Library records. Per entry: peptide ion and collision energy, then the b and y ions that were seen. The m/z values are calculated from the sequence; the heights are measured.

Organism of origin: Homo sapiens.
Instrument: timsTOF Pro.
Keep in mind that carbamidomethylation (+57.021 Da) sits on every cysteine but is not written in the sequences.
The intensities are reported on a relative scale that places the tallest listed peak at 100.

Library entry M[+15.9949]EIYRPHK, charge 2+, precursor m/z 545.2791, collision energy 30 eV
277.085 (100) <b2>
284.172 (44) <y2>
381.224 (40) <y3>
390.169 (60) <b3>
537.326 (41) <y4>
553.233 (35) <b4>
700.389 (48) <y5>
709.334 (34) <b5>
806.387 (9) <b6>
813.473 (42) <y6>
942.516 (47) <y7>
943.445 (26) <b7>

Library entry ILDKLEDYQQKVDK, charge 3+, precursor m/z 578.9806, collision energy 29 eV
262.140 (50) <y2>
342.202 (19) <b3>
361.208 (37) <y3>
373.214 (55) <y6 2+>
454.745 (59) <y7 2+>
470.297 (36) <b4>
489.303 (77) <y4>
512.259 (63) <y8 2+>
559.790 (55) <b9 2+>
576.780 (57) <y9 2+>
583.381 (20) <b5>
617.362 (44) <y5>
623.819 (50) <b10 2+>
633.322 (100) <y10 2+>
697.370 (47) <y11 2+>
712.424 (58) <b6>
737.401 (7) <b12 2+>
745.420 (27) <y6>
754.883 (49) <y12 2+>
794.914 (50) <b13 2+>
811.425 (53) <y13 2+>
827.451 (69) <b7>
908.484 (44) <y7>
990.514 (7) <b8>
1023.511 (26) <y8>
1152.553 (36) <y9>
1246.631 (8) <b10>
1265.637 (22) <y10>

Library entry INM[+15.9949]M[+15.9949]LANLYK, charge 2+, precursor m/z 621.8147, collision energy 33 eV
228.134 (61) <b2>
310.176 (78) <y2>
375.170 (31) <b3>
423.260 (51) <y3>
522.205 (70) <b4>
537.303 (100) <y4>
608.340 (36) <y5>
706.326 (54) <b6>
721.424 (55) <y6>
820.369 (47) <b7>
868.460 (13) <y7>
1015.495 (63) <y8>
1129.538 (28) <y9>

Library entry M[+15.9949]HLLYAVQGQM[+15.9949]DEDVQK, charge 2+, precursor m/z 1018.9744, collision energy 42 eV
285.102 (100) <b2>
398.186 (67) <b3>
511.270 (98) <b4>
674.333 (67) <b5>
733.336 (30) <y6>
745.370 (59) <b6>
844.439 (65) <b7>
880.372 (47) <y7>
972.497 (79) <b8>
1029.519 (53) <b9>
1065.452 (79) <y9>
1363.616 (67) <y12>

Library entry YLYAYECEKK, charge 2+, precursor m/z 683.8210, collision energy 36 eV
404.250 (25) <y3>
440.218 (64) <b3>
564.281 (68) <y4>
693.324 (57) <y5>
856.387 (43) <y6>
927.424 (100) <y7>
1090.487 (36) <y8>